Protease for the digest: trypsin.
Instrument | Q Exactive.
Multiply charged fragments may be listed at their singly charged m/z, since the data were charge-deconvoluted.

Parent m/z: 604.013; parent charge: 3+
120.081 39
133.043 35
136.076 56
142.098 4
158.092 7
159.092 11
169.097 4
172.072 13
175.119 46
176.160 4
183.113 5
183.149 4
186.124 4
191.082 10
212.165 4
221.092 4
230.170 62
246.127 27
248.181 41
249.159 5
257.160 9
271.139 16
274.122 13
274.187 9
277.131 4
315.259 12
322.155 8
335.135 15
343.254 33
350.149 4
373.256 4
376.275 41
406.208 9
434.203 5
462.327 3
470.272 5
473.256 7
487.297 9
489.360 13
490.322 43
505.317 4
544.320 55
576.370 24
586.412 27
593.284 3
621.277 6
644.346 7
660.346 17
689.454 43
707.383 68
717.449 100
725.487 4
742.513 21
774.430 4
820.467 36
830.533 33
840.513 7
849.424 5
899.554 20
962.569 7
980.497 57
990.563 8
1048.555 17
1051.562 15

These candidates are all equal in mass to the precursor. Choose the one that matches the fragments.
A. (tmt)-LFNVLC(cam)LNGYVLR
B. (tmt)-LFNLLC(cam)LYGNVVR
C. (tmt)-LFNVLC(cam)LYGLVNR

Option: B; peptide: (tmt)-LFNLLC(cam)LYGNVVR. The counts of b and y ions that match are 3 for A, 13 for B and 3 for C.

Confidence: 0.99
Peak labels: imm. F 120.081 | imm. C(cam) 133.043 | imm. Y 136.076 | y1-NH3 158.092 | internal GN 172.072 | y1 175.119 | internal YG 221.092 | cleaved tag 230.170 | internal LC(cam)-CO 246.127 | y2-NH3 257.160 | internal GNV 271.139 | internal LC(cam) 274.122 | y2 274.187 | a1 315.259 | internal YGN 335.135 | b1 343.254 | y3 373.256 | internal YGNV 434.203 | a2 462.327 | y4-NH3 470.272 | y4 487.297 | b2 490.322 | y5 544.320 | a3 576.370 | a4 689.454 | y6 707.383 | b4 717.449 | y7 820.467 | b5 830.533 | a6 962.569 | y8 980.497 | b6 990.563